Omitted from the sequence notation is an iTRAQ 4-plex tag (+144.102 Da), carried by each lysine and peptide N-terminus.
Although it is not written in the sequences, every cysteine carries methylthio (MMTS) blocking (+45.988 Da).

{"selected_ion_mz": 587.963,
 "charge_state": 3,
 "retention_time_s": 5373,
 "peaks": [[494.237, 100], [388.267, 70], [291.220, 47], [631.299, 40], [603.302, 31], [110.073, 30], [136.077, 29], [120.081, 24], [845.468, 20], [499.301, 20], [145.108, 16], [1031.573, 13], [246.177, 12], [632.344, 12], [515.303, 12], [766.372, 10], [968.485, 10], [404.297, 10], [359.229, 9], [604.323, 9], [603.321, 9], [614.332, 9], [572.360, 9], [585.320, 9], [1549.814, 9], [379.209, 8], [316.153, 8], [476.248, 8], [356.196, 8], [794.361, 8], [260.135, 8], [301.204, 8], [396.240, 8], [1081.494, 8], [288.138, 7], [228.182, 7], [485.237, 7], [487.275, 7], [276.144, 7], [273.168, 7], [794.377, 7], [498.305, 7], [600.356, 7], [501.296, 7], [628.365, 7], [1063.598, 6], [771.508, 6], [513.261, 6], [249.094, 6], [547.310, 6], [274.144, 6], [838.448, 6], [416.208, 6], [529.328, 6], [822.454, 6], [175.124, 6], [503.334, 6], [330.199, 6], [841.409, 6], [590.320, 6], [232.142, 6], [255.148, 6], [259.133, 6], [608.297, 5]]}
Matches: {"SFDHYFGTFQPK": "99%"}
Modifications: only the fixed ones
Theoretical neutral mass: 1760.8766 Da
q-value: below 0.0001
Precursor neutral mass: 1760.867 Da
Order taken from the database: F6-Q10
Identified fragments:
291.220  y1
388.267  y2
232.142  b1
379.209  b2
494.237  b3
631.299  b4
316.153  b4++
794.361  b5
499.301  y3-NH3
1081.494  b8-H2O
603.302  a4
110.073  immonium H
120.081  immonium F
136.077  immonium Y
145.108  tag ion

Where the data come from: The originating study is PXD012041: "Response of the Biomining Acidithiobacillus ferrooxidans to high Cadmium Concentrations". Source organism: Acidithiobacillus ferrooxidans ATCC 53993. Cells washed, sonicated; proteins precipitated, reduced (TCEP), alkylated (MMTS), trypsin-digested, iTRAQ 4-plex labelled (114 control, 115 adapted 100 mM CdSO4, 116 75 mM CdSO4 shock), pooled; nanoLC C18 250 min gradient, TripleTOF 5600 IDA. Recorded for this sample: strain: ATCC 53993; material: cells; itraq mix: control (114), adapted to 100 mM CdSO4 (115), 60 min shock in 75 mM CdSO4 (116). The digestion used trypsin. Source instrument: TripleTOF 5600.